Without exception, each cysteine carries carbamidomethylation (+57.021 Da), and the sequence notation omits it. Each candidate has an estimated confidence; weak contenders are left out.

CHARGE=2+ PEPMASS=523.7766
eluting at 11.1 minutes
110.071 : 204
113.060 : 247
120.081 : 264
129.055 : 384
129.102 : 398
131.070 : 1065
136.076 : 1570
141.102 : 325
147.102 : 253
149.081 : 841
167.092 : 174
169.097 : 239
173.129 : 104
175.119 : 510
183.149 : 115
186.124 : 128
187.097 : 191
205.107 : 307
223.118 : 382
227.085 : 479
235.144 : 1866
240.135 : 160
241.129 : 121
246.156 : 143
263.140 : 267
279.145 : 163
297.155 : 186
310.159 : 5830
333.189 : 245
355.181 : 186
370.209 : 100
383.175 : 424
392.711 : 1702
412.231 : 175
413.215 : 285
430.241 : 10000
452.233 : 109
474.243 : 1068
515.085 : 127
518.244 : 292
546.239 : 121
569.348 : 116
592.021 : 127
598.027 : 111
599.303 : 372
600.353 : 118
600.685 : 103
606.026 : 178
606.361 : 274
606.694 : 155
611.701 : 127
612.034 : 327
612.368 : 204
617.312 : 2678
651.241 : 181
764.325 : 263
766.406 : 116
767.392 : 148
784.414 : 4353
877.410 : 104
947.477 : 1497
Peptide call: VYK(+226.08)PSAR [90%]
Modified residues: biotinylation on K3
Chemical formula: C47H75N13O12S
Monoisotopic mass: 1045.5379 Da
Neutral mass: 1045.539 Da
Peak annotations: 175.119 -> y1 | 246.156 -> y2 | 333.189 -> y3 | 430.241 -> y4 | 784.414 -> y5 | 392.711 -> y5 2+ | 947.477 -> y6 | 474.243 -> y6 2+ | 263.140 -> b2 | 617.312 -> b3 | 412.231 -> y4-H2O | 413.215 -> y4-NH3 | 766.406 -> y5-H2O | 767.392 -> y5-NH3 | 599.303 -> b3-H2O | 235.144 -> a2 | 452.233 -> int(K(+226.08)P) | 518.244 -> int(YK(+226.08)) | 136.076 -> immonium Y

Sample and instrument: Species sampled: Drosophila melanogaster. Recorded for this sample: material: ovary; genotype: transgenic Zucchini-TurboID; treatment: bait: Zucchini-TurboID; extract: streptavidin-enriched biotinylated peptides. Enzyme used for proteolysis: trypsin. The measurements used Orbitrap Eclipse as the mass spectrometer and HCD for fragmentation.